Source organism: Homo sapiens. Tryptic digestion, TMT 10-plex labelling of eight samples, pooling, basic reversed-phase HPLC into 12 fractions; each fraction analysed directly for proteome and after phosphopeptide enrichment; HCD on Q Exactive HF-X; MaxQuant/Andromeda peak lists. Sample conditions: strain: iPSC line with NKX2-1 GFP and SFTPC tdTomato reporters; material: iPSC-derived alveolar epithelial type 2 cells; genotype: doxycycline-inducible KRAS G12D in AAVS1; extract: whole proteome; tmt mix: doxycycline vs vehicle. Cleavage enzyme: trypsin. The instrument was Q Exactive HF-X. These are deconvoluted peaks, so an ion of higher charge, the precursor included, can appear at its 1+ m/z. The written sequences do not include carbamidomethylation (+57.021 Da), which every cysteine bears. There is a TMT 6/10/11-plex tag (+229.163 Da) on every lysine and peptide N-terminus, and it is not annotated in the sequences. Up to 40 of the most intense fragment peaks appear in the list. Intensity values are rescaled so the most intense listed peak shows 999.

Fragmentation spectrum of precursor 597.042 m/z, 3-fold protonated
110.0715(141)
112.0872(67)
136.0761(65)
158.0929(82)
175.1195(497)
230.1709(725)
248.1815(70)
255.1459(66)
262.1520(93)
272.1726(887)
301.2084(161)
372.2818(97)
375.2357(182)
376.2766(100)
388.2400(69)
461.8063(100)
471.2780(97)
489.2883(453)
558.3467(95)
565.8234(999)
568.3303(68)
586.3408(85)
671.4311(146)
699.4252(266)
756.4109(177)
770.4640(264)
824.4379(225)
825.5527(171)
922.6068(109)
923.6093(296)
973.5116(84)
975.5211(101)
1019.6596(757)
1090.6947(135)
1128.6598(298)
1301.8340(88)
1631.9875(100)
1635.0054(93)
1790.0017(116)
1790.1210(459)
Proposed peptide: GTTPLAPPPKPVR
Assignment confidence: 95%
PTMs: only the fixed ones | Bond coverage: 8 of 12 | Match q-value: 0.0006 | Organism: Homo sapiens | Observed mass: 1788.104 Da | Residues the ladder does not order: G1-T2, P9-V12
Peak assignments: 1019.66 -> y7; 230.17 -> tag ion; 175.12 -> y1; 489.29 -> b3; 699.43 -> b5; 770.46 -> b6; 825.55 -> y5; 671.43 -> a5; 1090.69 -> y8; 922.61 -> y6; 461.81 -> y6²⁺; 471.28 -> b3-H2O; 558.35 -> a4; 586.34 -> b4; 158.09 -> y1-NH3; 388.24 -> b2; 568.33 -> b4-H2O; 112.09 -> imm R-NH3